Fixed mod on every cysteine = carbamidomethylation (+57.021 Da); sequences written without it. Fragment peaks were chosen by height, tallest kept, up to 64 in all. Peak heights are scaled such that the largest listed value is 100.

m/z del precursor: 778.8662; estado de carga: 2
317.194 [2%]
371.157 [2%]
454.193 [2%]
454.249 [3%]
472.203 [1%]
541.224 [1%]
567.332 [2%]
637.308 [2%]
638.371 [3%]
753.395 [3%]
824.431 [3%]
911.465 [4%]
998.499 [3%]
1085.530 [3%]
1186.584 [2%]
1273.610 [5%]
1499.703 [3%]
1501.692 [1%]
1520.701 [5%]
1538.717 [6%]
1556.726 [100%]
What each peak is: [(317.194, "y3"), (454.249, "y4"), (567.332, "y5"), (638.371, "y6"), (753.395, "y7"), (824.431, "y8"), (911.465, "y9"), (998.499, "y10"), (1085.530, "y11"), (1186.584, "y12"), (1273.610, "y13"), (637.308, "y13++"), (1499.703, "y15"), (371.157, "b4"), (472.203, "b5"), (454.193, "b5-H2O"), (541.224, "b6-H2O"), (1556.726, "precursor")]
Interpretation: GPESTSSSADALHAAR, very strong
Modifications: none
Chemical formula: C62H101N21O26
Calculated monoisotopic mass: 1555.7227 Da
Precursor error: -3.1 ppm
Cleavages seen: 12 of 15
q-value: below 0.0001
From protein: Hydroxyethylthiazole kinase (thiM, B2UP55)
Location: 144-159
Taxon: Akkermansia muciniphila
Measured neutral mass: 1555.718 Da
Stretches of unproven order: P2-E3, A14-R16

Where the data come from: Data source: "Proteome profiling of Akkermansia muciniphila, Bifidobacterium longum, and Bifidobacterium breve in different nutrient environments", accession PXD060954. Source organism: Akkermansia muciniphila ATCC BAA-835. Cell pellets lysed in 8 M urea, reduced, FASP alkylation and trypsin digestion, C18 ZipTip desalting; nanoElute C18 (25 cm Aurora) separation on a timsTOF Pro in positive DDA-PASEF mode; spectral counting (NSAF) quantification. Conditions of this sample: strain: ATCC BAA-835; treatment: monoculture; medium: BHI base medium; material: cell pellet; time: 24 h. The proteins had been digested by trypsin. MS used: timsTOF Pro.